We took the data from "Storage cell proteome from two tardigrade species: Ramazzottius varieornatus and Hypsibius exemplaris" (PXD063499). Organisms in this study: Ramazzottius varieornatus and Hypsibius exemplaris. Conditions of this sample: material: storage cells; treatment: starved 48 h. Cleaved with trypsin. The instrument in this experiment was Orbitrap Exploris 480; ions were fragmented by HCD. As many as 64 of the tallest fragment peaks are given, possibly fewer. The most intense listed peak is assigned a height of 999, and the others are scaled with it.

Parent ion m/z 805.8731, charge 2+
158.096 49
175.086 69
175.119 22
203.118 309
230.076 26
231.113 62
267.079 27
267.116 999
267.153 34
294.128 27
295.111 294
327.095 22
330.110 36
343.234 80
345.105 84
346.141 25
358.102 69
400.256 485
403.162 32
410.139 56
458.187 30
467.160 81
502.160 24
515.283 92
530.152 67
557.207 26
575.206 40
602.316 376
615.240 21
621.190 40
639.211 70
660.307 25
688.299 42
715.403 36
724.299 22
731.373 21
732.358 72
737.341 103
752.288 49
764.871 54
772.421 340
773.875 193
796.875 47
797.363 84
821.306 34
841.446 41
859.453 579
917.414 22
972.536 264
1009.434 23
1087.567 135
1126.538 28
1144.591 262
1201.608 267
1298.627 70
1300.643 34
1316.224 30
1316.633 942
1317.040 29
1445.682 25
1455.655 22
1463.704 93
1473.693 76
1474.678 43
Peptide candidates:
#1 M(ox)FN(deam)GGDLSGISDGPVK (prob. 99%)
Modifications: oxidation on M1 and deamidation on N3; Chemical formula: C68H107N17O26S; Theoretical neutral mass: 1609.7294 Da; Precursor mass error: +1.4 ppm; Intensity explained: 82%; Backbone bonds with an ion: 13 of 15; From protein: Serpin domain-containing protein (RvY_19457-1, A0A1D1WAA6); Taxon: Ramazzottius varieornatus; Neutral mass: 1609.732 Da; Stretches of unproven order: P14-K16
Ions assigned: {"267.116": "a2", "1316.633": "y14", "859.453": "y9", "400.256": "y4", "602.316": "y6", "772.421": "y8", "295.111": "b2", "1201.608": "y13", "972.536": "y10", "1144.591": "y12", "773.875": "precursor-CH4SO++", "1087.567": "y11", "1463.704": "y15", "515.283": "y5", "345.105": "internal N(deam)GGD", "797.363": "precursor-NH3++", "467.160": "b4", "343.234": "y3", "732.358": "y15++", "639.211": "b6", "1298.627": "y14-H2O", "231.113": "b2-CH4SO", "410.139": "b3", "752.288": "b7", "796.875": "precursor-H2O++", "688.299": "b7-CH4SO", "841.446": "y9-H2O", "715.403": "y7", "403.162": "b4-CH4SO", "230.076": "internal N(deam)GG", "1445.682": "y15-H2O", "346.141": "b3-CH4SO", "1009.434": "b10", "724.299": "a7"}